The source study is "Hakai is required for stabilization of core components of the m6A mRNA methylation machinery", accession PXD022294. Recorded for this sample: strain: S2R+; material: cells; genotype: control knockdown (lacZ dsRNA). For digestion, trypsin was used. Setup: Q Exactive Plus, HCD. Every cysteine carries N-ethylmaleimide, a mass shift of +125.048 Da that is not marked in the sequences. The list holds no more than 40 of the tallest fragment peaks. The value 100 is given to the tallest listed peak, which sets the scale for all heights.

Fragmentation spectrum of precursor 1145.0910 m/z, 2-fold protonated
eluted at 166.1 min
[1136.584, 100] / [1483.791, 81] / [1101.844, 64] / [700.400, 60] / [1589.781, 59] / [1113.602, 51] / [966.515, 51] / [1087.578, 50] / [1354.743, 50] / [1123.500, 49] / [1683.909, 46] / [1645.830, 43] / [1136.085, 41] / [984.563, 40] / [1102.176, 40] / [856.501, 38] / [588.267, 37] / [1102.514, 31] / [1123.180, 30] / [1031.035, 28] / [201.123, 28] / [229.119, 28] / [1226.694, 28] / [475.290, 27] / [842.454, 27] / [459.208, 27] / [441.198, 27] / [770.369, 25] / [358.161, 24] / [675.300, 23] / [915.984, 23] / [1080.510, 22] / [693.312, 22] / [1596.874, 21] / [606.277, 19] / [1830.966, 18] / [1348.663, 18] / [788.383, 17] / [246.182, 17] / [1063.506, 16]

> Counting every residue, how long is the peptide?
Peptide length = 19 residues.

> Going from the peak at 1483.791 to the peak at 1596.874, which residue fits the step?
The gap equals 113.083 and corresponds to leucine or isoleucine (L/I), which has a residue mass of 113.084.

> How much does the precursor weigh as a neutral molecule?
That works out to 2288.167 Da: (m/z − 1.00728) × 2.

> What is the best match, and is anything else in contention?
DLETFSIEQLEQRPQTQVK [99%]

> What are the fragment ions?
246.182 = y2, 475.290 = y4, 700.400 = y6, 856.501 = y7, 984.563 = y8, 1113.602 = y9, 1226.694 = y10, 1354.743 = y11, 1483.791 = y12, 1596.874 = y13, 1683.909 = y14, 842.454 = y14^2, 1830.966 = y15, 915.984 = y15^2, 966.515 = y16^2, 1031.035 = y17^2, 1087.578 = y18^2, 229.119 = b2, 358.161 = b3, 459.208 = b4, 606.277 = b5, 693.312 = b6, 1589.781 = b13, 441.198 = b4-18, 588.267 = b5-18, 675.300 = b6-18, 788.383 = b7-18, 201.123 = a2, 1136.085 = precursor-18^2, 1136.584 = precursor-17^2